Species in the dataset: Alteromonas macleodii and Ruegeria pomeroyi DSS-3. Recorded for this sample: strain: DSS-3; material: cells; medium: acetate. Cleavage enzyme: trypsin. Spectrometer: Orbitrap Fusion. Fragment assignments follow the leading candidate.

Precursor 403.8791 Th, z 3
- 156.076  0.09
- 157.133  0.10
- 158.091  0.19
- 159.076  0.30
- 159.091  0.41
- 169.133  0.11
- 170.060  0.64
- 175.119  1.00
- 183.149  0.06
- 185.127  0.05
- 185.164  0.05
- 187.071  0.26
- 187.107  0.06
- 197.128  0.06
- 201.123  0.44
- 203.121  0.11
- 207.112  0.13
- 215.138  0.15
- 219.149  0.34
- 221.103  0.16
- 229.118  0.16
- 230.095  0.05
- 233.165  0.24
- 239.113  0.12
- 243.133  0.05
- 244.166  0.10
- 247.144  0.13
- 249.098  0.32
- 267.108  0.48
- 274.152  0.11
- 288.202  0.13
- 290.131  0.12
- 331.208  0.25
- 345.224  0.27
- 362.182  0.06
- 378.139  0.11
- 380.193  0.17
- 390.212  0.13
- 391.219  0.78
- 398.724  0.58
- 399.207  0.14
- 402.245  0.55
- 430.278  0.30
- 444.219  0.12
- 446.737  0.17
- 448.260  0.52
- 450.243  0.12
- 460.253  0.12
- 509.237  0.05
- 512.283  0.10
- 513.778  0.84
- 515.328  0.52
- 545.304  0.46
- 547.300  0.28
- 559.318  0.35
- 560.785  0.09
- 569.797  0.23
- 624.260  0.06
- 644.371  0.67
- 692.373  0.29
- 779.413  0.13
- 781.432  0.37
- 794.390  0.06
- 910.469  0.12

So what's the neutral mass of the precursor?
The value is 1208.615 Da, the product of (m/z − 1.00728) and 3.

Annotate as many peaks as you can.
y1-NH3 (158.091) | a2 (159.076) | y1 (175.119) | b2 (187.071) | y3 (331.208) | LEH-H2O internal (362.182) | LEH internal (380.193) | y7^2+ (391.219) | y4 (402.245) | y8-H2O^2+ (446.737) | LEHE internal (509.237) | y9^2+ (512.283) | y5 (515.328) | y10-H2O^2+ (560.785) | y10^2+ (569.797) | y6 (644.371) | y7 (781.432) | y8 (910.469)

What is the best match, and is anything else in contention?
ADLEHEIAGVR
Confidence: 0.99